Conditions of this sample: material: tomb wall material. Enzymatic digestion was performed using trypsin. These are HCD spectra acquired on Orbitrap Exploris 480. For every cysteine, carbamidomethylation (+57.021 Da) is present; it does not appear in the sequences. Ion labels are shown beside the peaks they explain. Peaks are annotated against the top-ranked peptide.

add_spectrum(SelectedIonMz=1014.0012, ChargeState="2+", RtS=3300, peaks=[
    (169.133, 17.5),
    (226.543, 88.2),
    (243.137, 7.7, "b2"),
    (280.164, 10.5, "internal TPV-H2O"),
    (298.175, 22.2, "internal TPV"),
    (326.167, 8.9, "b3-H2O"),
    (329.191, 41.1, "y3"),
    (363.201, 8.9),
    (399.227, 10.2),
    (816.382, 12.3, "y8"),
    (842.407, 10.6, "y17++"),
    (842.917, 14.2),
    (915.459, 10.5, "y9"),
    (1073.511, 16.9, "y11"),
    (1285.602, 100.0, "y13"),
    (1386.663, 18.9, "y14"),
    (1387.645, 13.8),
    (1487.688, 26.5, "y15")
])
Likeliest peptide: EITPVTTPDGTVVSADDGPR (fairly confident, 90%)
Modified residues: none
Elemental formula: C85H139N23O34
Explained intensity: 65%
Bonds covered: 9 of 19
Measured neutral mass: 2025.988 Da
Order taken from the database: E1-I2, P4-V5, P8-D9, G10-T11, V13-D17, G18-R20